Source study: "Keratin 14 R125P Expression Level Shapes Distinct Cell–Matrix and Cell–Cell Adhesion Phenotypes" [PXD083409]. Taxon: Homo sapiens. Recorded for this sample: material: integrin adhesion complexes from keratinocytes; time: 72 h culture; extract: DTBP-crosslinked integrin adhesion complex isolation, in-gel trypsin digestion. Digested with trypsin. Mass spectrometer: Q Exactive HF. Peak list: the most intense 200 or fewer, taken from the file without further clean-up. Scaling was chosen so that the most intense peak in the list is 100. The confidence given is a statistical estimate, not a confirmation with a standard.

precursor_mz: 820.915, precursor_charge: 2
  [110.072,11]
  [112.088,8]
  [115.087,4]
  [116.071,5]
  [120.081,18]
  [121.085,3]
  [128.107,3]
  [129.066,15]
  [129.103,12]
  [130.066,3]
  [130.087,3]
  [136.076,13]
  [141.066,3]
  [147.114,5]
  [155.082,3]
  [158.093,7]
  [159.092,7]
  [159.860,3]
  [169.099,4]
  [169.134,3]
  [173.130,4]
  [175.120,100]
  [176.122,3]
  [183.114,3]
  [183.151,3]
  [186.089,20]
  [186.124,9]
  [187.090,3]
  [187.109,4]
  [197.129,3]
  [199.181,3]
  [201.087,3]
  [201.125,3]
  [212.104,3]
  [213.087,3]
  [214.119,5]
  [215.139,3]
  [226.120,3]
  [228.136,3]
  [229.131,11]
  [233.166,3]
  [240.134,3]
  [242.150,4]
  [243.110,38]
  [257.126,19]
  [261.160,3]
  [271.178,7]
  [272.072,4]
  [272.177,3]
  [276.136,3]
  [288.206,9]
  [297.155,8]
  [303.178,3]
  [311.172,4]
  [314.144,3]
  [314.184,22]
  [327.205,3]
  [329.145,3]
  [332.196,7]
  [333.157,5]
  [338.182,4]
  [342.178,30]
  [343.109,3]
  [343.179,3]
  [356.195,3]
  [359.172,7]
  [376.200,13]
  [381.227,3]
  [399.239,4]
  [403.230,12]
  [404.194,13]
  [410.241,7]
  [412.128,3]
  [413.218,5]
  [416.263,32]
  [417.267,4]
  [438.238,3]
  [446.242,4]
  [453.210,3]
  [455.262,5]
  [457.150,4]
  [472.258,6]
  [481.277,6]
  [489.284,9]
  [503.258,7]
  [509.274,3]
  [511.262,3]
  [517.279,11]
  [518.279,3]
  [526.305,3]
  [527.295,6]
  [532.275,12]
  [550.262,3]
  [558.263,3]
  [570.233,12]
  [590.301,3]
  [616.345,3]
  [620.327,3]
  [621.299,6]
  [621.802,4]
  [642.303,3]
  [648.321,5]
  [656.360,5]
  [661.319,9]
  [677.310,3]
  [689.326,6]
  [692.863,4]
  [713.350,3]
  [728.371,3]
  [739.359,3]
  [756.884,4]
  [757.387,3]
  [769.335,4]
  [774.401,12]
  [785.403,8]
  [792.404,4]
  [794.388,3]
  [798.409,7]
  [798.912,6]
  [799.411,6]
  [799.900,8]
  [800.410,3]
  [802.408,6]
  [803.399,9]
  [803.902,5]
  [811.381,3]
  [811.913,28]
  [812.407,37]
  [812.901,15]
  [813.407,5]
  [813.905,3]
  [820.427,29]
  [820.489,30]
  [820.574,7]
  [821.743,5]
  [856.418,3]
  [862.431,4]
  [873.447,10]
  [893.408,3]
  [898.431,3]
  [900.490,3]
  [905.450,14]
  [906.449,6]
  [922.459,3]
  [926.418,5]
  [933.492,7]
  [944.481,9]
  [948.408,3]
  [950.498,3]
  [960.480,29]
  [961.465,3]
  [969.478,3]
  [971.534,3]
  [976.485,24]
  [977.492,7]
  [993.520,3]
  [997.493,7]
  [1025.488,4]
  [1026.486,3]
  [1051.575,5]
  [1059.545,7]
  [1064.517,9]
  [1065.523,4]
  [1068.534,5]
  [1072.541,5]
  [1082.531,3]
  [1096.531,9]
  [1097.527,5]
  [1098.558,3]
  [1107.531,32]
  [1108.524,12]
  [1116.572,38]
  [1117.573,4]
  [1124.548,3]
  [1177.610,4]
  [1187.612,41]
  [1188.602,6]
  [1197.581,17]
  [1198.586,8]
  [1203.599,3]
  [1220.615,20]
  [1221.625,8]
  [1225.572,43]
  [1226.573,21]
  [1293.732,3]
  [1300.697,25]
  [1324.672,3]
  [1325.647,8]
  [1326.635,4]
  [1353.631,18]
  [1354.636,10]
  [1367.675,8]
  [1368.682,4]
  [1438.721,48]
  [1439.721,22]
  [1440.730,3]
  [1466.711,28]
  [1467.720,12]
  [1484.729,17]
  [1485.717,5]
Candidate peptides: no peptide assigned